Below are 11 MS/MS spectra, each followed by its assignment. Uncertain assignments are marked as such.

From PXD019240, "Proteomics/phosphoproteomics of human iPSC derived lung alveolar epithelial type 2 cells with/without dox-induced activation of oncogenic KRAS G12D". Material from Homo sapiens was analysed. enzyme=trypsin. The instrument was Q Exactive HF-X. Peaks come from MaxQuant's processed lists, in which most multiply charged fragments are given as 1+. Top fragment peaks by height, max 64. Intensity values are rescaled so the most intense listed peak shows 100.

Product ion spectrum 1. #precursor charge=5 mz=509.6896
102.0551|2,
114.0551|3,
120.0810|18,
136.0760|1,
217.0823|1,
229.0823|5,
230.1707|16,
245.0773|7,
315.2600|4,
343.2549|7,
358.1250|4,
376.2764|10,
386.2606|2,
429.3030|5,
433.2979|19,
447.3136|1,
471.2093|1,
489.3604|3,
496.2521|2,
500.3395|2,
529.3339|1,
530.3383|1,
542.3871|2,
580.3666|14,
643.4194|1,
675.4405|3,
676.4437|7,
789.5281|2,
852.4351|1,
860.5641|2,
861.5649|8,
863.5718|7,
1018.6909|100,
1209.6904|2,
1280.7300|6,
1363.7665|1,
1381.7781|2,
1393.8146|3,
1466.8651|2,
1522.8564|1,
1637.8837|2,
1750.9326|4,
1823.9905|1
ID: [+42.0106]-ADEIAK[+229.1629]AQVARPGGDTIFGK[+229.1629] [highly likely]
Monoisotopic mass: 2543.4113 Da; Matched intensity: 35%; Cleavages seen: 8 of 19; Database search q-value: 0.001; Residues the ladder does not order: A5-D15, T16-I17
Peak labels: 102.0551: E immonium; 114.0551: b1; 120.0810: F immonium; 229.0823: b2; 230.1707: tag ion; 358.1250: b3; 376.2764: y1; 433.2979: y2; 471.2093: b4; 500.3395: internal AK[+229.1629]A; 542.3871: internal IAK[+229.1629]; 580.3666: y3; 675.4405: y4-H2O; 1750.9326: b15

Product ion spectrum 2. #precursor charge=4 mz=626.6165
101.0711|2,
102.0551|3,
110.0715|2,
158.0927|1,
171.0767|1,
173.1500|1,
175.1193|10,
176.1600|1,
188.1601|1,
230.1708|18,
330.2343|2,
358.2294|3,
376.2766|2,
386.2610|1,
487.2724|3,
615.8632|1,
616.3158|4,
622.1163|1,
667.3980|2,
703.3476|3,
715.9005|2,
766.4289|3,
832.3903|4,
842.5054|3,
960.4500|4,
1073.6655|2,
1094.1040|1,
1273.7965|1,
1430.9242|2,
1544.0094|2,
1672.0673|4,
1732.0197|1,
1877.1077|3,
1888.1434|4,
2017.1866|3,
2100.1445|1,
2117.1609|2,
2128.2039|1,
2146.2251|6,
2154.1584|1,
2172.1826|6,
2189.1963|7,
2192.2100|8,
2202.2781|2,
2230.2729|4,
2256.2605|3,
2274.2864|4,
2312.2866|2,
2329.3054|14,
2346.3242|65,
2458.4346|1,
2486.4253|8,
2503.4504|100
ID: [+229.1629]-QELK[+229.1629]TVC[+57.0215]IRDSQSILVR [highly likely]
Monoisotopic mass: 2502.4358 Da; Matched intensity: 47%; Cleavages seen: 4 of 16; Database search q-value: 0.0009; Residues the ladder does not order: L3-L15
Peak labels: 101.0711: Q immonium; 102.0551: E immonium; 158.0927: y1-NH3; 175.1193: y1; 230.1708: tag ion; 330.2343: a1; 358.2294: b1; 487.2724: b2; 622.1163: p-H2O⁴⁺; 2017.1866: y15; 2100.1445: b14-NH3; 2128.2039: y16-H2O; 2146.2251: y16; 2202.2781: a15; 2230.2729: b15; 2503.4504: p

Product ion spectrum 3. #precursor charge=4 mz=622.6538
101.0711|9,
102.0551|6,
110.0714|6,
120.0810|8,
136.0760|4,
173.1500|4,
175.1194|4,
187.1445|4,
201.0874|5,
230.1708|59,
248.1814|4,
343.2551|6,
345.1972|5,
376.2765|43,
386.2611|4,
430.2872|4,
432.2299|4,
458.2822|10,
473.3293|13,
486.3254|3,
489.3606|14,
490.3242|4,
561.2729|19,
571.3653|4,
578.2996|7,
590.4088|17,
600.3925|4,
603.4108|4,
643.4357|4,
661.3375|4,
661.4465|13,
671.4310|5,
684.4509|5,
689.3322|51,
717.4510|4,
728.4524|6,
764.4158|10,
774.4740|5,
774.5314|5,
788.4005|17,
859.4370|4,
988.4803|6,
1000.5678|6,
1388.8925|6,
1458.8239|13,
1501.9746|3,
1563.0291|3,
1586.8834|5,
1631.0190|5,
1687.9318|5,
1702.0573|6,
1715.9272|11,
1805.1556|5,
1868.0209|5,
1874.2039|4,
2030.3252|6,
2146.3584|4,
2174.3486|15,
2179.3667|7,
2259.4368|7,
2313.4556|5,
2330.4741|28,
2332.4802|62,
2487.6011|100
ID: [+229.1629]-LDLLLEK[+229.1629]TK[+229.1629]ELQK[+229.1629] [highly likely] / [+229.1629]-LDLLLEK[+229.1629]TK[+229.1629]EQLK[+229.1629] [less likely]
These differ by one swap of neighbours.
Monoisotopic mass: 2486.5859 Da; Matched intensity: 36%; Cleavages seen: 5 of 12; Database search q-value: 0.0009; Residues the ladder does not order: L5-Q12
Peak labels for the first candidate: 101.0711: Q immonium; 102.0551: E immonium; 230.1708: tag ion; 343.2551: b1; 376.2765: y1; 430.2872: a2; 458.2822: b2; 486.3254: y2-H2O; 571.3653: b3; 600.3925: y3-NH3; 684.4509: b4; 728.4524: y4-H2O; 2030.3252: y11; 2487.6011: p

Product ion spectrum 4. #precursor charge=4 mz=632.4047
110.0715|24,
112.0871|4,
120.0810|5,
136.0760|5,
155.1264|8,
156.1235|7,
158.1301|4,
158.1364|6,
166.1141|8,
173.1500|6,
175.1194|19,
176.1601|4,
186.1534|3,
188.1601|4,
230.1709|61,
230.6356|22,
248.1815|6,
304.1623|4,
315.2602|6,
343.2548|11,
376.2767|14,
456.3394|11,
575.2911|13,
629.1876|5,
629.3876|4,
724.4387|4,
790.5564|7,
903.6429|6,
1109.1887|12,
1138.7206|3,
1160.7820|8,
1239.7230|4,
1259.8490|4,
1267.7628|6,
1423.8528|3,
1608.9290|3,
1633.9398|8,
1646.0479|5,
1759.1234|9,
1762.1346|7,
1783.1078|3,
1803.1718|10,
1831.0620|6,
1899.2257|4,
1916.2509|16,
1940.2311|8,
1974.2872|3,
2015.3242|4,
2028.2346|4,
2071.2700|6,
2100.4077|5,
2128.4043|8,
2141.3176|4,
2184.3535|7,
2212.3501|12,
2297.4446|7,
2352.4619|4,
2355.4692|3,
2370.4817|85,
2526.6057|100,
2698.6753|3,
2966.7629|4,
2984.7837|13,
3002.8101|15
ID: [+229.1629]-LLMHGK[+229.1629]EVGSIIGK[+229.1629]K[+229.1629] [almost certain]
Monoisotopic mass: 2525.5903 Da; Matched intensity: 44%; Cleavages seen: 11 of 14; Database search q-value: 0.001; Residues the ladder does not order: G5-K6, S10-I11, G13-K14
Peak labels: 110.0715: H immonium; 230.1709: tag ion; 315.2602: a1; 343.2548: b1; 376.2767: y1; 456.3394: b2; 724.4387: b4; 790.5564: y3; 903.6429: y4; 1138.7206: b6; 1160.7820: y7; 1259.8490: y8; 1267.7628: b7; 1423.8528: b9; 1803.1718: y11; 1940.2311: y12; 2071.2700: y13; 2184.3535: y14; 2526.6057: p

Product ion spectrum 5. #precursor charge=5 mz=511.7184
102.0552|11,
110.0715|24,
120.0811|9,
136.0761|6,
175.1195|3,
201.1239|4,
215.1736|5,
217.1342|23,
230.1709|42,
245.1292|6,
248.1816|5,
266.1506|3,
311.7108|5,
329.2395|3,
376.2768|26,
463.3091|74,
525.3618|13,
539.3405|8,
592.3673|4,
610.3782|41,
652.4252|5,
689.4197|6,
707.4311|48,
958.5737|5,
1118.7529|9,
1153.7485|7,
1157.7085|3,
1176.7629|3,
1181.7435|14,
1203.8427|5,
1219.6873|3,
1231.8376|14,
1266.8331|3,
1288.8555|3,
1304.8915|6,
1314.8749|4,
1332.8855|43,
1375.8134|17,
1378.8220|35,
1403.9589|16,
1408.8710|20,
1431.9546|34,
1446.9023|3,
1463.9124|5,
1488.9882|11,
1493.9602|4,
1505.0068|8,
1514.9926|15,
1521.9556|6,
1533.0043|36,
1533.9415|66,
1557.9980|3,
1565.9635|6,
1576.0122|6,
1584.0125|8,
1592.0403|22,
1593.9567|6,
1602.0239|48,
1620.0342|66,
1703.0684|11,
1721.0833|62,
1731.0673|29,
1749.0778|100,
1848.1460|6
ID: [+229.1629]-SK[+229.1629]SK[+229.1629]ITVTSEVPFSK[+229.1629] [almost certain]
Monoisotopic mass: 2553.5553 Da; Matched intensity: 71%; Cleavages seen: 11 of 14; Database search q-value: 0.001; Residues the ladder does not order: S1-K4
Peak labels: 102.0552: E immonium; 120.0811: F immonium; 201.1239: internal TV; 217.1342: internal PF-CO; 230.1709: tag ion; 245.1292: internal PF; 376.2768: y1; 463.3091: y2; 592.3673: y3-H2O; 610.3782: y3; 689.4197: y4-H2O; 707.4311: y4; 1118.7529: b4; 1203.8427: a5; 1231.8376: b5; 1304.8915: a6; 1314.8749: b6-H2O; 1332.8855: b6; 1403.9589: a7; 1431.9546: b7; 1505.0068: a8; 1514.9926: b8-H2O; 1533.0043: b8; 1592.0403: a9; 1602.0239: b9-H2O; 1620.0342: b9; 1721.0833: a10; 1731.0673: b10-H2O; 1749.0778: b10; 1848.1460: b11

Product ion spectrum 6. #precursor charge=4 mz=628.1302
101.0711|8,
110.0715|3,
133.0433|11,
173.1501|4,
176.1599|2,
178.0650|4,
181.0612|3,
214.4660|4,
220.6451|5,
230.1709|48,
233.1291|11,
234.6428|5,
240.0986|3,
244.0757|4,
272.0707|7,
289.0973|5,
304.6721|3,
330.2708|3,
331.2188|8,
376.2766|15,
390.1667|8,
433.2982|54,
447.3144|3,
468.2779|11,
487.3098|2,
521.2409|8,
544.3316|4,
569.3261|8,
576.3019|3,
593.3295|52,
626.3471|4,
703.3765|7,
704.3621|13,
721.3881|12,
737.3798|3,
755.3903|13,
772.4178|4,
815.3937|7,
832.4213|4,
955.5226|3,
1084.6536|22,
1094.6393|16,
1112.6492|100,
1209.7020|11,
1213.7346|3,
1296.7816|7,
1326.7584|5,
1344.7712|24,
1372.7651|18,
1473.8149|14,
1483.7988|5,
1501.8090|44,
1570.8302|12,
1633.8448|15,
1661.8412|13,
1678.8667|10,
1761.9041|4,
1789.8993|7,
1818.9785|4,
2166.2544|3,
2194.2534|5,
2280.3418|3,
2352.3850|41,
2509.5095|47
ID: [+229.1629]-IQGAQK[+229.1629]EPGNK[+229.1629]SHAK[+229.1629] [about even]
Peak labels: 101.0711: Q immonium; 110.0715: H immonium; 230.1709: tag ion; 376.2766: y1; 447.3144: y2; 1213.7346: b7; 1296.7816: y8; 2509.5095: p

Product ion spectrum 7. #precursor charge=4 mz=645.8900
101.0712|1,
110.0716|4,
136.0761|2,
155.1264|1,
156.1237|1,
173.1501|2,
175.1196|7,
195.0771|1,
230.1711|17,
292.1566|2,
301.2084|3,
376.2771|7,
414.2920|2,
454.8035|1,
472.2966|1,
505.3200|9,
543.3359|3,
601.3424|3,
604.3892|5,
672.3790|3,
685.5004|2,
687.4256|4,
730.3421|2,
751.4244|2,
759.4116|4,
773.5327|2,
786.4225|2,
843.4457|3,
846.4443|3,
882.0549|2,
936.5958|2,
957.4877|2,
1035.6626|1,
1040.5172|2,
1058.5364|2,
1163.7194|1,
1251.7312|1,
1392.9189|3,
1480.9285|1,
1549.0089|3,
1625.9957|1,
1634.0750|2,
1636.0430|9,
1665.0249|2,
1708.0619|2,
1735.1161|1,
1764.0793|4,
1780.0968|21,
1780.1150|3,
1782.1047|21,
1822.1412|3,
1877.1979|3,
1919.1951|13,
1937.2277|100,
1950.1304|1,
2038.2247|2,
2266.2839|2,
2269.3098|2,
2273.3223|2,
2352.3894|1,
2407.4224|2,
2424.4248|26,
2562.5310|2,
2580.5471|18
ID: [+229.1629]-ALETDSVSGVSK[+229.1629]QSK[+229.1629]K[+229.1629] [highly likely]
Monoisotopic mass: 2579.5306 Da; Matched intensity: 22%; Cleavages seen: 9 of 15; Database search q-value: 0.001; Residues the ladder does not order: T4-D5, G9-V10, S11-K15
Peak labels: 101.0712: Q immonium; 230.1711: tag ion; 301.2084: b1; 376.2771: y1; 414.2920: b2; 543.3359: b3; 759.4116: b5; 846.4443: b6; 1392.9189: y6; 1549.0089: y8; 1636.0430: y9; 1735.1161: y10; 1822.1412: y11; 2038.2247: y13; 2580.5471: p

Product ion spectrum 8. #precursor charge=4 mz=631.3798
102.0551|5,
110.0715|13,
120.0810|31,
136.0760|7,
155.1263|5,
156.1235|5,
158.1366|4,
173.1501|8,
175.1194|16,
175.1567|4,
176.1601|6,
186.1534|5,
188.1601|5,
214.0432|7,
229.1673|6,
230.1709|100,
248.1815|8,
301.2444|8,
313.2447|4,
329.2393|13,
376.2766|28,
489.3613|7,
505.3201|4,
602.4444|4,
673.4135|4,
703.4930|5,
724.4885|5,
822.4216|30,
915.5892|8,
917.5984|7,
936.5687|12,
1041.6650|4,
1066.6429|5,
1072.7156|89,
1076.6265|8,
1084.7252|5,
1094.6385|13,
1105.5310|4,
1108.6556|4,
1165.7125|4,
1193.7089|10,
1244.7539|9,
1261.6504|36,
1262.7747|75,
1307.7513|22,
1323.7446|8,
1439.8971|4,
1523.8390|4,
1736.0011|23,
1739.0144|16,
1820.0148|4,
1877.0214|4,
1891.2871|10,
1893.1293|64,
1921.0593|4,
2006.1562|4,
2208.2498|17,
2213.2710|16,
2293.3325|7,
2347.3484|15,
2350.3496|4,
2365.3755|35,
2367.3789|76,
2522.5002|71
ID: [+229.1629]-C[+57.0215]GK[+229.1629]LQEC[+57.0215]K[+229.1629]QTLLK[+229.1629] [highly likely]
Monoisotopic mass: 2521.4896 Da; Matched intensity: 22%; Cleavages seen: 4 of 12; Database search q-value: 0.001; Residues the ladder does not order: C1-Q9
Peak labels: 102.0551: E immonium; 230.1709: tag ion; 376.2766: y1; 489.3613: y2; 602.4444: y3; 703.4930: y4; 1820.0148: b9; 1921.0593: b10; 2522.5002: p

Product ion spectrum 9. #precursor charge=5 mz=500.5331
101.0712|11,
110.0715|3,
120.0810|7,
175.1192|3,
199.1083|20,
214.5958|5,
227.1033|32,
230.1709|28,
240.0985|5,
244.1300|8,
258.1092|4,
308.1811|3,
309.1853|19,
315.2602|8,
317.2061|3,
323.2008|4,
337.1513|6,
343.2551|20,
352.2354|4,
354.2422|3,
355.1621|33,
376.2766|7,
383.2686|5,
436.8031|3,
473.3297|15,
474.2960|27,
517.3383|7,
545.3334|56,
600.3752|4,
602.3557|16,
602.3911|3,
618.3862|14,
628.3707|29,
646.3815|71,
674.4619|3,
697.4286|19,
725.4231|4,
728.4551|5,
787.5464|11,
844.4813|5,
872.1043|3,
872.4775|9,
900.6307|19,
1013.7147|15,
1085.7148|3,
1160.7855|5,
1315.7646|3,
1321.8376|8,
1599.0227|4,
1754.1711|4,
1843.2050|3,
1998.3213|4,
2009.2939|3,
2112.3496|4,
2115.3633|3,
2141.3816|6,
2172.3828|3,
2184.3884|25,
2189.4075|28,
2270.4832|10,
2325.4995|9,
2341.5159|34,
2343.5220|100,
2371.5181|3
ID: [+229.1629]-SK[+229.1629]LILFPRK[+229.1629]PSAPK[+229.1629] [highly likely]
Monoisotopic mass: 2497.6284 Da; Matched intensity: 17%; Cleavages seen: 10 of 13; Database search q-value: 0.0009; Residues the ladder does not order: P7-R8, P10-A12
Peak labels: 120.0810: F immonium; 230.1709: tag ion; 317.2061: b1; 376.2766: y1; 473.3297: y2; 674.4619: b2; 728.4551: y5; 787.5464: b3; 900.6307: b4; 1013.7147: b5; 1085.7148: y6; 1160.7855: b6; 1321.8376: y8-NH3; 1599.0227: y10; 1754.1711: b9-NH3; 2009.2939: b12-NH3

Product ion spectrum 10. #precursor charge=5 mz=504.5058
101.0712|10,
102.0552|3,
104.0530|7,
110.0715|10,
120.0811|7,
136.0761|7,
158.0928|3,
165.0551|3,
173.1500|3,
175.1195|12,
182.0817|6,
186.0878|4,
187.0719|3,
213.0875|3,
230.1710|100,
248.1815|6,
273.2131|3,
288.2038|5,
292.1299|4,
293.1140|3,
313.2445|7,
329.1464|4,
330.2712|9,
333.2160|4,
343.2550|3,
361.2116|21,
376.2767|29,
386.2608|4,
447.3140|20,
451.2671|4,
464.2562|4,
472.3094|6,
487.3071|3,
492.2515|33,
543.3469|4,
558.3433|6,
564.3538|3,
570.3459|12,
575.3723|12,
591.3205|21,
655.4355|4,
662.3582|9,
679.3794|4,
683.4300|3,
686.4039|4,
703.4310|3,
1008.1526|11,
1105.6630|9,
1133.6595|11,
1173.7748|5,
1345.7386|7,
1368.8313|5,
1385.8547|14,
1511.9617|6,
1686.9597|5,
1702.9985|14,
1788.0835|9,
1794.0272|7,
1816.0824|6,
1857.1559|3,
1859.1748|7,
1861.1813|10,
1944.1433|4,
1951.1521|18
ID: [+229.1629]-MMVANK[+229.1629]PDK[+229.1629]IQQAK[+229.1629] [almost certain]
Monoisotopic mass: 2517.4946 Da; Matched intensity: 68%; Cleavages seen: 11 of 13; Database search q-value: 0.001; Residues the ladder does not order: N5-K6, P7-D8
Peak labels: 101.0712: Q immonium; 104.0530: M immonium; 158.0928: internal AN-CO; 186.0878: internal AN; 213.0875: internal PD; 230.1710: tag ion; 333.2160: a1; 361.2116: b1; 376.2767: y1; 447.3140: y2; 464.2562: a2; 472.3094: internal NK[+229.1629]; 492.2515: b2; 543.3469: internal ANK[+229.1629]; 558.3433: y3-NH3; 570.3459: internal K[+229.1629]PD; 575.3723: y3; 591.3205: b3; 662.3582: b4; 683.4300: internal PDK[+229.1629]I; 686.4039: y4-NH3; 703.4310: y4; 1105.6630: a6; 1133.6595: b6; 1173.7748: y6; 1345.7386: b8; 1368.8313: y8-NH3; 1385.8547: y8; 1702.9985: b9; 1788.0835: a10; 1816.0824: b10; 1857.1559: y10; 1944.1433: b11

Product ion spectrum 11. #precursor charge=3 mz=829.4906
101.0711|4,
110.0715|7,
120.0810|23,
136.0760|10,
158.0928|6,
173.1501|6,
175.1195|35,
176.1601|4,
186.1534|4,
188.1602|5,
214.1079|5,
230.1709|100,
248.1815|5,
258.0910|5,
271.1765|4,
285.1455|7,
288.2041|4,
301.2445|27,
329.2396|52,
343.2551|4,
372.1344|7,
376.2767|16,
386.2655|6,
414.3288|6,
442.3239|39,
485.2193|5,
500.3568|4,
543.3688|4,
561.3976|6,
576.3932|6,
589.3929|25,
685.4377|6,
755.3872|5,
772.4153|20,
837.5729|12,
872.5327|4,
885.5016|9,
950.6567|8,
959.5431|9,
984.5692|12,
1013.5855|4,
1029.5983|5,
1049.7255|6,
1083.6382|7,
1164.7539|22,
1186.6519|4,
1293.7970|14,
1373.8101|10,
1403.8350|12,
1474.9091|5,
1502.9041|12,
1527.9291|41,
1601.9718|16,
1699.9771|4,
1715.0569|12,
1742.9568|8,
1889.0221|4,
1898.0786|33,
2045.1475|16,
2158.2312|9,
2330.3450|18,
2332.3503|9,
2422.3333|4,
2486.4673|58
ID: [+229.1629]-VIFPTGDSK[+229.1629]VVLPC[+57.0215]NLLR [almost certain]
Monoisotopic mass: 2485.4496 Da; Matched intensity: 73%; Cleavages seen: 11 of 17; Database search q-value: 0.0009; Residues the ladder does not order: P4-T5, G6-D7, S8-K9, P13-L16
Peak labels: 120.0810: F immonium; 158.0928: y1-NH3; 175.1195: y1; 230.1709: tag ion; 258.0910: internal PC[+57.0215]; 271.1765: y2-NH3; 288.2041: y2; 301.2445: a1; 329.2396: b1; 372.1344: internal PC[+57.0215]N; 414.3288: a2; 442.3239: b2; 485.2193: internal LPC[+57.0215]N; 561.3976: a3; 589.3929: b3; 755.3872: y6-NH3; 772.4153: y6; 885.5016: y7; 959.5431: b7; 984.5692: y8; 1083.6382: y9; 1403.8350: b9; 1474.9091: a10; 1502.9041: b10; 1527.9291: y11; 1601.9718: b11; 1699.9771: y13; 1715.0569: b12; 1898.0786: y15; 2045.1475: y16; 2158.2312: y17; 2486.4673: p